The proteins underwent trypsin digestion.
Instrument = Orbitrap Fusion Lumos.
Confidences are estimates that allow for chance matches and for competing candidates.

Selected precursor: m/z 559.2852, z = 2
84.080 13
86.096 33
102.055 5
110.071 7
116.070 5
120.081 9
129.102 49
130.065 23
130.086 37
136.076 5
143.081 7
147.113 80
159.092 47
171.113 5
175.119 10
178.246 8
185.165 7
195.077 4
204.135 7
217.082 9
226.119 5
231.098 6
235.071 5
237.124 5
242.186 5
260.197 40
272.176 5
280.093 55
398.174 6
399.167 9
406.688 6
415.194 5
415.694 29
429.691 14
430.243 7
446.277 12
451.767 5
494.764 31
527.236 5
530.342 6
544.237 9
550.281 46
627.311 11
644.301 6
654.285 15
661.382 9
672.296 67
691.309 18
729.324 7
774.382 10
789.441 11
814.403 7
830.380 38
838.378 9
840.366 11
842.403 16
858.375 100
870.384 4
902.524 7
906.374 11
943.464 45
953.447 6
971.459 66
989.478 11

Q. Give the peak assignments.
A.
  858.375 b6+
  147.113 y1+
  672.296 b5+
  971.459 b7+
  129.102 y1-H2O+
  159.092 immonium W
  550.281 prec-H2O++
  943.464 a7+
  260.197 y2+
  830.380 a6+
  130.086 y1-NH3+
  86.096 immonium L/I
  494.764 y7++
  654.285 b5-H2O+
  429.691 b6++
  84.080 immonium K-NH3
  446.277 y3+
  840.366 b6-H2O+
  544.237 b4+
  430.243 y6++
  953.447 b7-H2O+
  231.098 a2+
  644.301 a5+
  242.186 y2-H2O+
  415.194 b3+
  102.055 a1+

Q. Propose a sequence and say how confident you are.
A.
1. EEREQWLK, 99%

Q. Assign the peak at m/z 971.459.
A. m/z 971.459 is assigned as b7+, that is, the first 7 residues (EEREQWL), charge 1+.

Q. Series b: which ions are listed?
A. b3, b4, b5, b6 and b7.

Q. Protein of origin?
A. Tryptophanase (tnaA, E9RK37), residues 23 to 30 (other genes whose proteins hold it: 2).

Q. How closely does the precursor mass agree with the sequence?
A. The calculated m/z is 559.2855, so the error is -0.5 ppm.